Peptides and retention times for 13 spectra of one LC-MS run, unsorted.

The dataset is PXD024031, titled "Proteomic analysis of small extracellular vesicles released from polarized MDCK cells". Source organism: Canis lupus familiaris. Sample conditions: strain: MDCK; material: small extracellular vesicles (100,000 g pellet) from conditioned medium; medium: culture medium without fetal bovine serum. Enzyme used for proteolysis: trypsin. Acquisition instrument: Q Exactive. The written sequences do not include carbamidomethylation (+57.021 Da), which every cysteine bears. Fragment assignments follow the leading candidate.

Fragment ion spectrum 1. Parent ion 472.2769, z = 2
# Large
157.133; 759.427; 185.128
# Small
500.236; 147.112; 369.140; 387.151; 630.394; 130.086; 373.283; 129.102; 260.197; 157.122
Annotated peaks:
129.102 y1-H2O+
130.086 y1-NH3+
147.112 y1+
157.133 a2+
185.128 b2+
260.197 y2+
369.140 int. EEQ-H2O
373.283 y3+
387.151 int. EEQ
500.236 int. LEEQ
630.394 y5+
759.427 y6+
Best match: ALEEQLLK (prob. 99%)
RT: 39.7 min

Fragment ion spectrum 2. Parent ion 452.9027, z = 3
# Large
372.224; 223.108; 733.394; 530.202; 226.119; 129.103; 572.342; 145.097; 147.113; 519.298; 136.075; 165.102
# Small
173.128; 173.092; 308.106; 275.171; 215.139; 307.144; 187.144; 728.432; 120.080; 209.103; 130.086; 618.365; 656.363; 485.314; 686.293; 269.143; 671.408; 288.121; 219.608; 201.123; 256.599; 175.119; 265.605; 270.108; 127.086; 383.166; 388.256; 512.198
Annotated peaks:
129.103 y1-H2O+
130.086 y1-NH3+
147.113 y1+
209.103 b2+
256.599 b5-H2O++
265.605 b5++
275.171 y2+
372.224 y3+
383.166 b4+
485.314 y4+
512.198 b5-H2O+
530.202 b5+
572.342 y5+
671.408 y6+
686.293 b7+
728.432 y7+
Best match: AHSSM[Oxidation]VGVSLPQK (prob. 99%)
RT: 21.5 min

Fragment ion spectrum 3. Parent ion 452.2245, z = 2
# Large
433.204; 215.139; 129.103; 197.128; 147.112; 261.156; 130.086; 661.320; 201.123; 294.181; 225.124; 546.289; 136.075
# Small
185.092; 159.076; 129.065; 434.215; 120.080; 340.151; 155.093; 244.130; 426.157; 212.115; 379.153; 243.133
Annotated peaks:
129.103 y1-H2O+
130.086 y1-NH3+
147.112 y1+
215.139 a2+
225.124 b2-H2O+
243.133 b2+
244.130 y2-NH3+
261.156 y2+
340.151 b3-H2O+
433.204 y4+
546.289 y5+
661.320 y6+
Best match: ELDLGDNK (prob. 99%)
RT: 22.2 min

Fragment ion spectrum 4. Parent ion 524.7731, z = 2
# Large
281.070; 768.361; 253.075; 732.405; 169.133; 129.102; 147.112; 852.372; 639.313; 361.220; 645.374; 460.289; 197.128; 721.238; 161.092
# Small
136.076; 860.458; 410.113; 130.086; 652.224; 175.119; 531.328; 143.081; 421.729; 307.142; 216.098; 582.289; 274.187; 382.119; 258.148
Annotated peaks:
161.092 a2+
175.119 y1+
274.187 y2+
361.220 y3+
421.729 y8-H2O++
460.289 y4+
531.328 y5+
645.374 y6+
732.405 y7+
860.458 y8+
Best match: TSQSNAVSVR (prob. 99%)
RT: 10.7 min

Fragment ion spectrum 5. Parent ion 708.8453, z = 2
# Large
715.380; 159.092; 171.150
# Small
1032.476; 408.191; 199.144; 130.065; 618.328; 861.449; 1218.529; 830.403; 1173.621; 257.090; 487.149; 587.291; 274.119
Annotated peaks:
159.092 imm(W)
171.150 a2+
199.144 b2+
274.119 int. WS
408.191 y3+
587.291 b5+
618.328 y5+
715.380 y6+
830.403 y7+
1032.476 y9+
1218.529 y10+
Best match: VVWSDDPPLCTK (prob. 99%)
RT: 49.9 min

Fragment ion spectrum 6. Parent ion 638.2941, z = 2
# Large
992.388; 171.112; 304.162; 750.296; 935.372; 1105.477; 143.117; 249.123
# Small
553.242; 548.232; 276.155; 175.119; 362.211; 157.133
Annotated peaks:
143.117 a2+
171.112 b2+
175.119 y1+
304.162 y2+
548.232 y4+
553.242 y10++
750.296 y6+
935.372 y8+
992.388 y9+
1105.477 y10+
Best match: VAIGGQSDEDER (prob. 99%)
RT: 18.7 min

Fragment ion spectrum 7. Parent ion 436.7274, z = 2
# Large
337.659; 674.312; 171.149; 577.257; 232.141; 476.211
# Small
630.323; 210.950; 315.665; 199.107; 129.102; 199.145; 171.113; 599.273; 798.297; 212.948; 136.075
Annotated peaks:
171.113 int. PT-CO
171.149 a2+
199.107 int. PT
199.145 b2+
232.141 y2+
337.659 y6++
476.211 y4+
577.257 y5+
674.312 y6+
Best match: VVPTEDGR (prob. 99%)
RT: 11.2 min

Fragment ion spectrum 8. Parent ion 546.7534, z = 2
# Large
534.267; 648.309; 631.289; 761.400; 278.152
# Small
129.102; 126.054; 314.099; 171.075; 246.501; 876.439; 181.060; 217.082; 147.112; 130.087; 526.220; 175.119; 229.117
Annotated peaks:
129.102 y1-H2O+
130.087 y1-NH3+
147.112 y1+
217.082 b2+
229.117 int. DL
278.152 y2+
314.099 b3-H2O+
534.267 y5+
631.289 y6-NH3+
648.309 y6+
761.400 y7+
Best match: ESDLNGAQMK (prob. 99%)
RT: 16.5 min

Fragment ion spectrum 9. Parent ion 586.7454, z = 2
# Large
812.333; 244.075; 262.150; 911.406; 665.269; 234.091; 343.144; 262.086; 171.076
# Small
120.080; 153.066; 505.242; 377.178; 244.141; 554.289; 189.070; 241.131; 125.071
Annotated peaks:
120.080 imm(F)
234.091 a2+
244.075 b2-H2O+
244.141 y2-H2O+
262.086 b2+
262.150 y2+
343.144 b3-H2O+
377.178 y3+
505.242 y4+
665.269 y5+
812.333 y6+
911.406 y7+
Best match: CTVFCQDSR (prob. 99%)
RT: 22.4 min

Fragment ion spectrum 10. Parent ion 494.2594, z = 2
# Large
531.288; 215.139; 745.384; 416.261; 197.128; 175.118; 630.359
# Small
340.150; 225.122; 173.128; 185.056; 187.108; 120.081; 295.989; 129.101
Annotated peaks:
175.118 y1+
215.139 a2+
225.122 b2-H2O+
340.150 b3-H2O+
416.261 y4+
531.288 y5+
630.359 y6+
745.384 y7+
Best match: EIDVDAVAR (prob. 99%)
RT: 34.1 min

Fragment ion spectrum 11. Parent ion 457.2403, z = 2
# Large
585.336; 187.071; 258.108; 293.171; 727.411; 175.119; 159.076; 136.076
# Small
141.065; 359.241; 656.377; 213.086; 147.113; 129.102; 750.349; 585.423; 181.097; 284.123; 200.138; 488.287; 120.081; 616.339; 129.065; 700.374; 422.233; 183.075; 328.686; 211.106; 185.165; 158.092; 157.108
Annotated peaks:
157.108 y1-H2O+
158.092 y1-NH3+
159.076 a2+
175.119 y1+
187.071 b2+
258.108 b3+
293.171 y5++
328.686 y6++
359.241 y3+
488.287 y4+
585.336 y5+
656.377 y6+
727.411 y7+
Best match: GEAAPEALR (prob. 99%)
RT: 18.9 min

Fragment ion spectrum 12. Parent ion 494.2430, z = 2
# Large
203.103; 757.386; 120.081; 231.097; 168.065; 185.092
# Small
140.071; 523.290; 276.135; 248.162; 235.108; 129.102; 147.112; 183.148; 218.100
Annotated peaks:
120.081 imm(F)
129.102 y1-H2O+
147.112 y1+
203.103 a2+
231.097 b2+
235.108 int. SF
248.162 y2+
276.135 int. FQ
523.290 y4+
757.386 y6+
Best match: TESFFQTK (prob. 98%)
RT: 35.1 min

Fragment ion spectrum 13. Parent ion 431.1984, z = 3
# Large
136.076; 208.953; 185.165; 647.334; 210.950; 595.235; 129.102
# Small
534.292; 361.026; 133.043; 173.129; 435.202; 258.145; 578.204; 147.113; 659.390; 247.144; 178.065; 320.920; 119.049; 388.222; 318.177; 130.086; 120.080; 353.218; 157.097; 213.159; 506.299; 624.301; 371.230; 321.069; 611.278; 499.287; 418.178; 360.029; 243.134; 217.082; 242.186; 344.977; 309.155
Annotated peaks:
129.102 y1-H2O+
130.086 y1-NH3+
133.043 imm(C(cam))
136.076 imm(Y)
147.113 y1+
242.186 b2+
243.134 int. LE
258.145 y2-NH3+
321.069 int. CC
353.218 b3-H2O+
371.230 b3+
418.178 y3-NH3+
435.202 y3+
506.299 a4+
534.292 b4+
578.204 y4-NH3+
595.235 y4+
Best match: KLEYYCCQK (prob. 99%)
RT: 18.7 min